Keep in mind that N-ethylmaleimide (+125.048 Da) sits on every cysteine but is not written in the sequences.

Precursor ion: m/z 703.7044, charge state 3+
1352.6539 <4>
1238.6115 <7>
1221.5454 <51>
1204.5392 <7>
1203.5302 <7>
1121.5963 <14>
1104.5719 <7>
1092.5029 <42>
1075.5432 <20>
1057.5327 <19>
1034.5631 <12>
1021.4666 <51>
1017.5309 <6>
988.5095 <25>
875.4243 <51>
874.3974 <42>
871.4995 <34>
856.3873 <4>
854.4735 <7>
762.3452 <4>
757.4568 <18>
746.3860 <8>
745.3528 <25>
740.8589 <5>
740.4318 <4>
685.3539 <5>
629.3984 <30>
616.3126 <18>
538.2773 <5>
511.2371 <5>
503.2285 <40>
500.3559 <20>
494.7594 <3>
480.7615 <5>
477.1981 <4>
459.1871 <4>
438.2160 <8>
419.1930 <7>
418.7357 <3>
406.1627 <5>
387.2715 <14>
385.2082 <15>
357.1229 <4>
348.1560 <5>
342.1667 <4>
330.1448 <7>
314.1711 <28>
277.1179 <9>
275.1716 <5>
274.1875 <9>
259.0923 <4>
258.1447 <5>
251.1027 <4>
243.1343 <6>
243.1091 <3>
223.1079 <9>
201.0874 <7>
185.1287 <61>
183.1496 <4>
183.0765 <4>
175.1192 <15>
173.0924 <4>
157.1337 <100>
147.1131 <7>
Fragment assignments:
m/z 175.1192: y1 +R
m/z 274.1875: y2 +V
m/z 387.2715: y3 +L
m/z 500.3559: y4 +L
m/z 629.3984: y5 +E
m/z 757.4568: y6 +Q
m/z 871.4995: y7 +N
m/z 1034.5631: y8 +Y
m/z 1121.5963: y9 +S
m/z 185.1287: b2 +LA
m/z 314.1711: b3 +E
m/z 746.3860: b6 +RFE
m/z 875.4243: b7 +E
m/z 438.2160: b7(2+)
m/z 988.5095: b8 +I
m/z 494.7594: b8(2+)
m/z 1075.5432: b9 +S
m/z 538.2773: b9(2+)
m/z 1238.6115: b10 +Y
m/z 1352.6539: b11 +N
m/z 740.8589: b12(2+) +Q
m/z 740.4318: y6-NH3
m/z 854.4735: y7-NH3
m/z 1017.5309: y8-NH3
m/z 1104.5719: y9-NH3
m/z 1057.5327: b9-H2O
m/z 157.1337: a2
m/z 173.0924: int(AE-CO)
m/z 183.0765: int(AE-H2O)
m/z 201.0874: int(AE)
m/z 223.1079: int(SY-CO)
m/z 243.1091: int(NQ)
m/z 243.1343: int(EI)
m/z 251.1027: int(SY)
m/z 259.0923: int(EE)
m/z 277.1179: int(FE)
m/z 406.1627: int(FEE)
Proposed peptides:
1) LAERFEEISYNQELLVR, probability 99%
Chemical formula: C94H149N25O30; Theoretical neutral mass: 2108.0902 Da; Precursor error: +0.5 ppm; Backbone bonds with an ion: 13 of 16; Source protein: Nuclear pore complex protein Nup88 (mbo, Q9GYU8); Taxon: Drosophila melanogaster; Precursor neutral mass: 2108.091 Da

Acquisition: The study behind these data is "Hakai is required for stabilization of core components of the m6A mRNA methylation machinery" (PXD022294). organism=Drosophila melanogaster. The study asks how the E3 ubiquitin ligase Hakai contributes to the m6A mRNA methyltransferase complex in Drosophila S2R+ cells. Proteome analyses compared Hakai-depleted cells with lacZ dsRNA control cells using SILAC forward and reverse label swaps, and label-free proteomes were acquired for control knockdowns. The protease used was trypsin. Spectra were recorded on Q Exactive Plus using HCD fragmentation.